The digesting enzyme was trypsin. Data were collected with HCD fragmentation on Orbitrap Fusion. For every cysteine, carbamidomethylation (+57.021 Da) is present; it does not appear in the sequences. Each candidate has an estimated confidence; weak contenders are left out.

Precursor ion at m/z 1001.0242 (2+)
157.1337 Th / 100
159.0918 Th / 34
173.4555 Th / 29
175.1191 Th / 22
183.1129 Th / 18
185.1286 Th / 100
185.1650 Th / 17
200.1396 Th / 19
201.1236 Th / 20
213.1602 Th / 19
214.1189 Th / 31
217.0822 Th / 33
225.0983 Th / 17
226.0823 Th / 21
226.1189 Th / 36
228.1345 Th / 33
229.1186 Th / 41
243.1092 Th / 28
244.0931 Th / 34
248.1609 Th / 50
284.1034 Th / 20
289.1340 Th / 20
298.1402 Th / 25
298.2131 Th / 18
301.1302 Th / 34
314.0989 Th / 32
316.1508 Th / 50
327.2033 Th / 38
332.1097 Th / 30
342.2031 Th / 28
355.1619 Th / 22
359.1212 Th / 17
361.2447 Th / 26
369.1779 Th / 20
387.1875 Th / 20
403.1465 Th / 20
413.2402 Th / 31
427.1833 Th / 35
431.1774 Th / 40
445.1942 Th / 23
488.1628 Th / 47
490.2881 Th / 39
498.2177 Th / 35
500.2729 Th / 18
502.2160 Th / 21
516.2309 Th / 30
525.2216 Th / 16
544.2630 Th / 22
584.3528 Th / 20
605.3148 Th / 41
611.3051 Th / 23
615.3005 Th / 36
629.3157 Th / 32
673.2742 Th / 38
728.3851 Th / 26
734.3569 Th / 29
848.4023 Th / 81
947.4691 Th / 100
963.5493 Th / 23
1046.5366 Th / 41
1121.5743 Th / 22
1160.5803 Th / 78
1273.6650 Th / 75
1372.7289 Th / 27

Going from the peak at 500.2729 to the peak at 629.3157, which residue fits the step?
Between the peaks lies a gap of 129.0428, matching glutamate (E), for which the residue mass is 129.0426.

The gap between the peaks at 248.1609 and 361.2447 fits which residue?
Peak-to-peak difference 113.0838; matches leucine or isoleucine (L/I), residue mass 113.0841.

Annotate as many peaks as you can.
a2 157.13 | y8 947.47 | b2 185.13 | y7 848.40 | y10 1160.58 | y11 1273.67 | internal IDS 316.15 | y2 248.16 | internal NEDE 488.16 | y9 1046.54 | internal ID 229.12 | y5 605.31 | internal DSEV 431.18 | y4 490.29 | internal VLN 327.20 | internal NE 244.09 | internal SE 217.08 | internal LN 228.13 | internal DSE-H2O 314.10 | b6 629.32 | b4 413.24 | internal NV 214.12 | internal DSE 332.11 | y6 734.36 | internal IID 342.20 | y12 1372.73 | y3 361.24 | b7 728.39 | internal IDS-H2O 298.14 | b6-H2O 611.31 | internal IDSE 445.19 | internal NE-H2O 226.08 | internal ID-CO 201.12 | internal VL 213.16 | internal LN-CO 200.14 | b5 500.27 | b3 298.21 | internal VL-CO 185.17 | internal NED 359.12

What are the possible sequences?
AIIDSEVLNVVNEDEITK
Confidence: almost certain, 99%
Lower-ranked matches: none

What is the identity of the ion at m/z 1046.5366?
m/z 1046.5366 is labelled y9, which refers to the last 9 residues (VVNEDEITK), charge 1+.